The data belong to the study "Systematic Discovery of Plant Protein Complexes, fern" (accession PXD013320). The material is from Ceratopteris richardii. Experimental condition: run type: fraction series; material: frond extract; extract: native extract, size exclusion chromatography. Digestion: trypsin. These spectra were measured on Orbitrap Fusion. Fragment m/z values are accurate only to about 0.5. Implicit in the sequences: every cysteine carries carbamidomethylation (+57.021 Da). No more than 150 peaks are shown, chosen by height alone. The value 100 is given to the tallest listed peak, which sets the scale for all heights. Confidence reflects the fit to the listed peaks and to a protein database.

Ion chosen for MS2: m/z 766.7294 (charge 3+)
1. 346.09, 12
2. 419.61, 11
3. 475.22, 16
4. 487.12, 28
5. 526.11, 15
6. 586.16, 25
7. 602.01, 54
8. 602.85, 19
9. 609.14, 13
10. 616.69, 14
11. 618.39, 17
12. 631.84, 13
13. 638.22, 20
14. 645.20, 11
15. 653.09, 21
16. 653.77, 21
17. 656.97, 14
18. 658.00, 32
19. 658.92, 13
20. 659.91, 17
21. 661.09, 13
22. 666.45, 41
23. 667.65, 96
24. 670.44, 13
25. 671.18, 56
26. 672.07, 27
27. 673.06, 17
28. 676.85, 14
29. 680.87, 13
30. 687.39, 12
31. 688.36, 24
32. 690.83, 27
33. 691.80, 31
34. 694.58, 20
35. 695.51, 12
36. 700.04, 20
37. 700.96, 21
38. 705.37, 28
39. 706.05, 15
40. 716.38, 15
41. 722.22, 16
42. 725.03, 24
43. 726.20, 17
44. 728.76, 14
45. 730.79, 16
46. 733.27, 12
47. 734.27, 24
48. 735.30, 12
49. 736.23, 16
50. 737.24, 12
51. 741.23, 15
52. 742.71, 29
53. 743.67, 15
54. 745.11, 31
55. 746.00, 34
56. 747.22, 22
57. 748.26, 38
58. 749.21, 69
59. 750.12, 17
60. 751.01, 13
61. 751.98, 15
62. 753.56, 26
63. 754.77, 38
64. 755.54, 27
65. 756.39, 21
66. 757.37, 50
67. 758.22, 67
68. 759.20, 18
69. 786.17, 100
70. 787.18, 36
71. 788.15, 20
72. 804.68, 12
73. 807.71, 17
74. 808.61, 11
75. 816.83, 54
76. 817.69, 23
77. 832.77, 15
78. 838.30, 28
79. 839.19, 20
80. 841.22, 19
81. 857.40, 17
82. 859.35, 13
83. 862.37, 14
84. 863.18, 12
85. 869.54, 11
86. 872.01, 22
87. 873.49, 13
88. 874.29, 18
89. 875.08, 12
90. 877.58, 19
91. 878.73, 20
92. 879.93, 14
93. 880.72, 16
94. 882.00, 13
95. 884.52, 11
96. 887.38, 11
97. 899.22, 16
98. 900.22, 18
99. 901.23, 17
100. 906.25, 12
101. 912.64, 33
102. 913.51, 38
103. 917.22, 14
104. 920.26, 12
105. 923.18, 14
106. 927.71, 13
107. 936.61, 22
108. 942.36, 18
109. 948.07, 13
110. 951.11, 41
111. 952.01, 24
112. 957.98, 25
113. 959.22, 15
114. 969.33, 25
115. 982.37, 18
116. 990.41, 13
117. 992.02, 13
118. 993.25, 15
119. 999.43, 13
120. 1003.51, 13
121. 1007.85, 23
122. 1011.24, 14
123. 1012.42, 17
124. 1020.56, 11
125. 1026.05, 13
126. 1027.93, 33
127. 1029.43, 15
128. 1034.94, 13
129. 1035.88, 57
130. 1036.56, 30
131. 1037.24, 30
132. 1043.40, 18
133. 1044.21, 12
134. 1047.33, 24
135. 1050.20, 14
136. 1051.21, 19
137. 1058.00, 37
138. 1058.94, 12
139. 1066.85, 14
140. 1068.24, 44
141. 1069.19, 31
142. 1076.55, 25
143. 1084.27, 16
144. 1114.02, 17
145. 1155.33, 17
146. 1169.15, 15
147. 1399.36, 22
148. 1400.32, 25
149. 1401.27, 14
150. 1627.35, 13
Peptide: VTILVNEAEVSDEIDPVEAQK (prob. 0.65); alternatively VTIIVNEAEVSDEIDPVEAQK (prob. 0.25)
These differ only by I and L, which have the same mass.
Precursor neutral mass: 2297.166 Da
Explained peaks (top candidate):
m/z 346.09: y3
m/z 475.22: y4
m/z 671.18: y6
m/z 786.17: y7
m/z 899.22: y8
m/z 936.61: y17++
m/z 526.11: b5
m/z 969.33: b9
m/z 1068.24: b10
m/z 1155.33: b11
m/z 757.37: b14++
m/z 912.64: b17++
m/z 1012.42: b19++
m/z 1076.55: b20++
m/z 672.07: y6 isotope
m/z 787.18: y7 isotope
m/z 1069.19: b10 isotope